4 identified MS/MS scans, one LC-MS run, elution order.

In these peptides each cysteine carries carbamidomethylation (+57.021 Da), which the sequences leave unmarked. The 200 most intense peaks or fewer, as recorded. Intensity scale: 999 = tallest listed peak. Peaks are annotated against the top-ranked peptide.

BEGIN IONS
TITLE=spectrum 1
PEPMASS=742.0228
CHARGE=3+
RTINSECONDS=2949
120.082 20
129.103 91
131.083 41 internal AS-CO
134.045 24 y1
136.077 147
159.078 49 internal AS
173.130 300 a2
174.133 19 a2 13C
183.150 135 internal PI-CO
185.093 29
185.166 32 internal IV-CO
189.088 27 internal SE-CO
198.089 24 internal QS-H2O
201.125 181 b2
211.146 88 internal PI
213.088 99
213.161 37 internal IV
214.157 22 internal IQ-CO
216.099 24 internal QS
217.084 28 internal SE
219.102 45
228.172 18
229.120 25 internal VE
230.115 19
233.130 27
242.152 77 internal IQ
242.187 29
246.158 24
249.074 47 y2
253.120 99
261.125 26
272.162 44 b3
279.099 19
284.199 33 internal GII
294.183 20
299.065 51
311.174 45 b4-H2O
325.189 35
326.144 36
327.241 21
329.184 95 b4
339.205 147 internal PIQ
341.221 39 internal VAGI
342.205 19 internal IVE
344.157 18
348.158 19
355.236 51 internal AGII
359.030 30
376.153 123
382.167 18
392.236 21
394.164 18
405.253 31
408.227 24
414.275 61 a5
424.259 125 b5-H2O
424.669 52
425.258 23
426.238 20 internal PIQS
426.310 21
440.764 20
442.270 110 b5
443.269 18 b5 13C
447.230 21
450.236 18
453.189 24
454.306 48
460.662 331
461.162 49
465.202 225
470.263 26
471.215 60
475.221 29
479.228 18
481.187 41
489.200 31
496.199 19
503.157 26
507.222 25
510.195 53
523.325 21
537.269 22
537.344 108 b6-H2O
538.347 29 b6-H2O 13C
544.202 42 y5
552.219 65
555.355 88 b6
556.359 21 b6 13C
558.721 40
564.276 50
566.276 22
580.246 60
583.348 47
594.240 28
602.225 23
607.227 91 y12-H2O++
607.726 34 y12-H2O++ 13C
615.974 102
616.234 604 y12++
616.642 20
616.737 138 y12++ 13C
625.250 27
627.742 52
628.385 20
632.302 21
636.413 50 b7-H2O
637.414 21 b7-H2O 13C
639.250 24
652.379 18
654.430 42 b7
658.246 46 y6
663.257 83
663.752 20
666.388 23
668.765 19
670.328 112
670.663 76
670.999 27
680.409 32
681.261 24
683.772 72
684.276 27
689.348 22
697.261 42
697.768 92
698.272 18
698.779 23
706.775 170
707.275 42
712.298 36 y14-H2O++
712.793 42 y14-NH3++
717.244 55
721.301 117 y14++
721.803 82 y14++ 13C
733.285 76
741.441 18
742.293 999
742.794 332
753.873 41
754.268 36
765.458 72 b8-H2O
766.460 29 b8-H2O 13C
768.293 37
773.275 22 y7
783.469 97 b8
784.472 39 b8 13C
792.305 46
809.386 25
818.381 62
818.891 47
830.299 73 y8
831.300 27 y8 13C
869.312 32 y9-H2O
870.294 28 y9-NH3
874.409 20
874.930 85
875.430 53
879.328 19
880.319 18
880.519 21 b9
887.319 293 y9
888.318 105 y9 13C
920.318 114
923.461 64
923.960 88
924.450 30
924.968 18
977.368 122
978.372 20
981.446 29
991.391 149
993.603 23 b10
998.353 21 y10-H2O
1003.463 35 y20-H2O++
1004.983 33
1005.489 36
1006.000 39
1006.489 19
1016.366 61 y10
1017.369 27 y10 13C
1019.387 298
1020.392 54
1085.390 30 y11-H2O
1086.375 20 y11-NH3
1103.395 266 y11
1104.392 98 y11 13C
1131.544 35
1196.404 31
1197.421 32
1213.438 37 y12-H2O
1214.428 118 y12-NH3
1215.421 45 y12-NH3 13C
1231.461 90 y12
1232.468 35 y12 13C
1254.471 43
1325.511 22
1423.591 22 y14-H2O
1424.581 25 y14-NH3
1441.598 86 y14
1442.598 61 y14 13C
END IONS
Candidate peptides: {"TVAGIIVEPIQSEGGDNHASDD": 0.99}
Formula: C92H146N26O38
Bond coverage: 18 of 21
Residues the ladder does not order: T1-V2, H18-S20

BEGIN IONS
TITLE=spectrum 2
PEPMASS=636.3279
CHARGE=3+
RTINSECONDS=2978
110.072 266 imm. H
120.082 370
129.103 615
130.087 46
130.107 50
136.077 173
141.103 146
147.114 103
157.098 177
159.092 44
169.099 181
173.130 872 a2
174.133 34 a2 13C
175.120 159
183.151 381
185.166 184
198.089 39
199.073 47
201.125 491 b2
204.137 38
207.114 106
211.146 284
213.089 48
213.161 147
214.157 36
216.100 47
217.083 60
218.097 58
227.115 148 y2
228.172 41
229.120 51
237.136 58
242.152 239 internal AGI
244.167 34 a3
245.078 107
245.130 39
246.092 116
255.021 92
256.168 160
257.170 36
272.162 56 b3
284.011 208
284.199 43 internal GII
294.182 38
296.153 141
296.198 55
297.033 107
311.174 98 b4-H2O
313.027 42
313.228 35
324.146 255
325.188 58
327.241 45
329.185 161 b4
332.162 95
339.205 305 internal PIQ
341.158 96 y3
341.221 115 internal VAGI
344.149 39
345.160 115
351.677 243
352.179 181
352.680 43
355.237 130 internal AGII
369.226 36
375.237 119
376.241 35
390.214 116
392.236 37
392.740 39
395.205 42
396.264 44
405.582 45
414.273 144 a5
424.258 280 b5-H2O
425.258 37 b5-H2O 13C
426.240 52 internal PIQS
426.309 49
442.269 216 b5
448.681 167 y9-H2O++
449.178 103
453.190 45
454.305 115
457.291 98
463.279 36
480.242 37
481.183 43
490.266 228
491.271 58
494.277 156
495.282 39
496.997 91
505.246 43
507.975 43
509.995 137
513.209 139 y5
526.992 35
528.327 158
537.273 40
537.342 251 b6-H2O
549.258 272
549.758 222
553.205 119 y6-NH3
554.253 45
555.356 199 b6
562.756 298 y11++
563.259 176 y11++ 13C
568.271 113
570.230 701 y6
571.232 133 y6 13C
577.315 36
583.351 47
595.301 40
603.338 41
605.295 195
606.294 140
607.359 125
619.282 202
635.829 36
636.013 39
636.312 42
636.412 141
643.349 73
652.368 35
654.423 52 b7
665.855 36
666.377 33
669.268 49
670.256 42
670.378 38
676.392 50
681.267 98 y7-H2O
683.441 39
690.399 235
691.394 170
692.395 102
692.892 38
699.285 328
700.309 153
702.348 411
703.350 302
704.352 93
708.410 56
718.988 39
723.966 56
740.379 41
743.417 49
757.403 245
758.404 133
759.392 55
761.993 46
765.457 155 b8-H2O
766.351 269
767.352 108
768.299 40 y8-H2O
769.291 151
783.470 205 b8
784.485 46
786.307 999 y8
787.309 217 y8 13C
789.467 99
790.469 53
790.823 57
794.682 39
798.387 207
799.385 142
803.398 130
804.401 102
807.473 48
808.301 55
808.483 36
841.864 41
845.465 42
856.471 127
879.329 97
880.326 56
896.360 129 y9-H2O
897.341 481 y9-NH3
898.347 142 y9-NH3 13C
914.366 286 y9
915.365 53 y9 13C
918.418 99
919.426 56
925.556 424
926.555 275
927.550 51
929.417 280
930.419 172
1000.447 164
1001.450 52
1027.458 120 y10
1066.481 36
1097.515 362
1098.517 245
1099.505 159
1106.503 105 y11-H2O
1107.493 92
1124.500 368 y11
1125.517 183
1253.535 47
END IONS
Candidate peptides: {"TVAGIIVEPIQSEGGDNHA": 0.99}
Formula: C81H131N23O30
Bond coverage: 14 of 18
Residues the ladder does not order: T1-V2, S12-E13, G15-D16, H18-A19

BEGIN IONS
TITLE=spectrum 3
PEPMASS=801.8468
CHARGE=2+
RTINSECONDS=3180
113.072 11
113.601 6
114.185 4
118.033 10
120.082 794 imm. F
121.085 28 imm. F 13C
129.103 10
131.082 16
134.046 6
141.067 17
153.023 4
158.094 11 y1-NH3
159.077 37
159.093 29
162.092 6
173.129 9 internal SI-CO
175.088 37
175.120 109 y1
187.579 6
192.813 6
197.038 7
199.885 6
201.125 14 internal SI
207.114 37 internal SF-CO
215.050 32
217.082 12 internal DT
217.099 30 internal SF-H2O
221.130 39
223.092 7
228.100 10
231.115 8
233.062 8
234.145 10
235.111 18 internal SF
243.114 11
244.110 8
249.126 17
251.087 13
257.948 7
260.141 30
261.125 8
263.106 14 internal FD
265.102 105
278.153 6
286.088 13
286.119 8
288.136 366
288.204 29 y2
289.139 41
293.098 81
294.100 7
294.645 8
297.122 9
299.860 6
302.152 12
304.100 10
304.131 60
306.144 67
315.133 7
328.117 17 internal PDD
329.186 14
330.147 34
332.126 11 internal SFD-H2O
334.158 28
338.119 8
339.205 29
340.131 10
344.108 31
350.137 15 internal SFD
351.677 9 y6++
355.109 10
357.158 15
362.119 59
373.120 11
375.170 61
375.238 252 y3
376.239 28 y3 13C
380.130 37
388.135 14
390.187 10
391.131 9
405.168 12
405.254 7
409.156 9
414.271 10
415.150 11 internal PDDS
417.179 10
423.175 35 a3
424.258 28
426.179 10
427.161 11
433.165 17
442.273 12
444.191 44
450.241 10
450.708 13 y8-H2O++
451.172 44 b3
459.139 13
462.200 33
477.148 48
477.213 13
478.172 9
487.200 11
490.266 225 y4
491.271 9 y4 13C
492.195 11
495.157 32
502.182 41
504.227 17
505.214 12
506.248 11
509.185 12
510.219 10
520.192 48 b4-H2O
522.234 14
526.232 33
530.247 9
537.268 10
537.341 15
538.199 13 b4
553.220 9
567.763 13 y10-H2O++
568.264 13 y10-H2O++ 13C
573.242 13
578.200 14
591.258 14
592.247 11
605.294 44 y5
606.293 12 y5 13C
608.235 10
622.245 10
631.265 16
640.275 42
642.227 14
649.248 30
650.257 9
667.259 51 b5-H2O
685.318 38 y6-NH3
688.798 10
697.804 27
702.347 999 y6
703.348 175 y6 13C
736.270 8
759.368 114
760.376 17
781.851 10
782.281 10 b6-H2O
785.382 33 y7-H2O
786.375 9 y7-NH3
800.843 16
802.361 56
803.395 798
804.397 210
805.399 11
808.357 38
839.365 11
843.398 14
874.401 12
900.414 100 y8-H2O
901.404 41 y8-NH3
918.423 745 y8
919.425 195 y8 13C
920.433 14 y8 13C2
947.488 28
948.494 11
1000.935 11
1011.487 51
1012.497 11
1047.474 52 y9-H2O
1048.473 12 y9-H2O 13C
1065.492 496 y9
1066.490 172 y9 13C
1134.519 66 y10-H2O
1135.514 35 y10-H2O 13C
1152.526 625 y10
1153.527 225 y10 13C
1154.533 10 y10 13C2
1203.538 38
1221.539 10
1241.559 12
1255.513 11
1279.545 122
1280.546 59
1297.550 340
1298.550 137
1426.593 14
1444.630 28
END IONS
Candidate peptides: {"[+42.0106]-TFCSFDTPDDSIR": 0.99}
Formula: C68H99N17O26S
Bond coverage: 9 of 12
Residues the ladder does not order: T1-C3, D6-T7

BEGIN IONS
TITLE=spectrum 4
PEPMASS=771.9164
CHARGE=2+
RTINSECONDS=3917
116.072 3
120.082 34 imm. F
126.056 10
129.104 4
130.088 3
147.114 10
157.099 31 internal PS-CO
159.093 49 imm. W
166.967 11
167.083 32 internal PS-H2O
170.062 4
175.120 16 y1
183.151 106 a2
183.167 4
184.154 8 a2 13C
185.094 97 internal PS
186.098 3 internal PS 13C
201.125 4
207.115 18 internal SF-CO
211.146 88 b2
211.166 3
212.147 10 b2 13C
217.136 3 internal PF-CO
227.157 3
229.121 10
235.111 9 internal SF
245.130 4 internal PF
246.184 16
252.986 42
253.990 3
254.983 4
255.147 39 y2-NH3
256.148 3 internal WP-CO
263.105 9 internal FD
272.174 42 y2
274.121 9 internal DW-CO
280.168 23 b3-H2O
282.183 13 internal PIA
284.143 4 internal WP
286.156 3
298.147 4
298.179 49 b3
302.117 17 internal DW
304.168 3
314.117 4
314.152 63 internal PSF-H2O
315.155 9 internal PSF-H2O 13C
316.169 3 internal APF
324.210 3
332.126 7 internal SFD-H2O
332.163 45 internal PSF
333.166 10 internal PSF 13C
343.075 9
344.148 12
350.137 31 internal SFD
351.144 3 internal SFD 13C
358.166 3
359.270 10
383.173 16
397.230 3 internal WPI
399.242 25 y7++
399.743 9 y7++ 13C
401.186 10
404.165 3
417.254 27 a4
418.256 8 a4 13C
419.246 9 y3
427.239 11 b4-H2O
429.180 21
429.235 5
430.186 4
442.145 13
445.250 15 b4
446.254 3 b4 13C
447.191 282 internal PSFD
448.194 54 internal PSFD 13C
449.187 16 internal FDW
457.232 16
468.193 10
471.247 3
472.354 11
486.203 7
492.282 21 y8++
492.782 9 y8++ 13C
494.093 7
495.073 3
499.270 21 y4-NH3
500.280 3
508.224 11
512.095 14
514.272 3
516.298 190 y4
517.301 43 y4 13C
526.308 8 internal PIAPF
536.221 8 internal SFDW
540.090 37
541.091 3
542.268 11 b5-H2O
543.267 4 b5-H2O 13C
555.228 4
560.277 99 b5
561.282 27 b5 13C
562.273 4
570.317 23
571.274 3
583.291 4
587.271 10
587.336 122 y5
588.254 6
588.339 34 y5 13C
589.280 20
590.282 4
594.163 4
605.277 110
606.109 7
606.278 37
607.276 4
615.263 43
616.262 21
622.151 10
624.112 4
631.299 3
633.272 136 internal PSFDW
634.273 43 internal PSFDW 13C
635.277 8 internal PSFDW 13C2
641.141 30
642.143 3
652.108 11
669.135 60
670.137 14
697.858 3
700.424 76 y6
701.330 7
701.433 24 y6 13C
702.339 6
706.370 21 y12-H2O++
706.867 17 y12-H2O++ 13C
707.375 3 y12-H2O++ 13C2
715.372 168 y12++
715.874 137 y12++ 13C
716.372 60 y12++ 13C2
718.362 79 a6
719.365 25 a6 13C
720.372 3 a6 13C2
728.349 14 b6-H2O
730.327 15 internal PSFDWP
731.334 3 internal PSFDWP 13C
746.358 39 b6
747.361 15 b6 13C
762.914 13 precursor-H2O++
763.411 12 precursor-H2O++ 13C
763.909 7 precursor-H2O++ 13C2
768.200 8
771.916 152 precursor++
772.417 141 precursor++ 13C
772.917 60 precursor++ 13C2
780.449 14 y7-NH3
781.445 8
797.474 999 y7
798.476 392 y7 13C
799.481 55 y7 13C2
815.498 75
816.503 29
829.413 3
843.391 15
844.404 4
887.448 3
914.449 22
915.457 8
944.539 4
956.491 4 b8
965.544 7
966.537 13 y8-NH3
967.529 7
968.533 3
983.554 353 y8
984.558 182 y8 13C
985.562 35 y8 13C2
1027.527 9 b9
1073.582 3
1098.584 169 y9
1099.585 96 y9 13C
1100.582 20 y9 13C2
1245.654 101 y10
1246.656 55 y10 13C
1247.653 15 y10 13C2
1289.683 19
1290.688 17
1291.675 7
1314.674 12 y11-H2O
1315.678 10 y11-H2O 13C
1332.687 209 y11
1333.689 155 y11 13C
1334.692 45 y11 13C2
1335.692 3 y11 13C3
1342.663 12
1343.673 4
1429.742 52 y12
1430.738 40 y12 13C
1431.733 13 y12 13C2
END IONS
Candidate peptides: {"IPSFDWPIAPFPR": 0.99}
Formula: C77H107N17O17
Bond coverage: 12 of 12
Residues the ladder does not order: none

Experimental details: The analysed material came from Homo sapiens. Fragmented by HCD.